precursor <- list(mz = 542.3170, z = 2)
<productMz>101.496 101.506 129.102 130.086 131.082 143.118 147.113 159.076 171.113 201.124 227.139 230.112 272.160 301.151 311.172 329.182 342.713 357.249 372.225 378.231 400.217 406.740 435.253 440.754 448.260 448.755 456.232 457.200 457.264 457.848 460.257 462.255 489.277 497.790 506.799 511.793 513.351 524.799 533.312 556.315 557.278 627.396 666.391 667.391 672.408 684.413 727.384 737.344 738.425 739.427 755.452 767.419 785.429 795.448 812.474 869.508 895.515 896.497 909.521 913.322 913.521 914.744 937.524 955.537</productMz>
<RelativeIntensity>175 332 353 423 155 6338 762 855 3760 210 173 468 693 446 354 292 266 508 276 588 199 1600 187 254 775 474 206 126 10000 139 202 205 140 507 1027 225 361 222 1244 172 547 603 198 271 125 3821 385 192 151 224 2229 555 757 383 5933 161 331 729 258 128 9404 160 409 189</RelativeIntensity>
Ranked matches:
  AVTGAGNRPLK (confidence 99%)
PTMs: none | Formula: C46H82N16O14 | Precursor mass error: -0.2 ppm | Explained intensity: 90% | Bond coverage: 9 of 10 | Protein match: DNA-directed RNA polymerase subunit beta' (rpoC, B2UQY1) | Residues the ladder does not order: P9-L10
Annotation:
- y1-H2O, 129.102
- y1-NH3, 130.086
- int. TG-CO, 131.082
- a2, 143.118
- y1, 147.113
- int. TG, 159.076
- b2, 171.113
- int. VT, 201.124
- int. TGA, 230.112
- b3, 272.160
- b4-H2O, 311.172
- b4, 329.182
- y6^2, 342.713
- y3, 357.249
- a5, 372.225
- y7^2, 378.231
- b5, 400.217
- y8^2, 406.740
- y9-H2O^2, 448.260
- y9-NH3^2, 448.755
- y9^2, 457.264
- b10-H2O^2, 460.257
- y10-H2O^2, 497.790
- y10^2, 506.799
- y4, 513.351
- p-H2O^2, 533.312
- y5, 627.396
- y6-NH3, 667.391
- y6, 684.413
- b8, 727.384
- y7-NH3, 738.425
- y7, 755.452
- y8-NH3, 795.448
- y8, 812.474
- y9-H2O, 895.515
- y9-NH3, 896.497
- a10, 909.521
- y9, 913.521
- b10, 937.524

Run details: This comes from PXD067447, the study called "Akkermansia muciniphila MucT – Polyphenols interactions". Species of origin: Akkermansia muciniphila ATCC BAA-835. The sample: strain: MucT (ATCC BAA-835); material: cells; medium: basal medium; treatment: vehicle control; time: 12 h. The peptides come from proteins digested with trypsin. Note that the data were acquired on Orbitrap Exploris 480 with HCD fragmentation.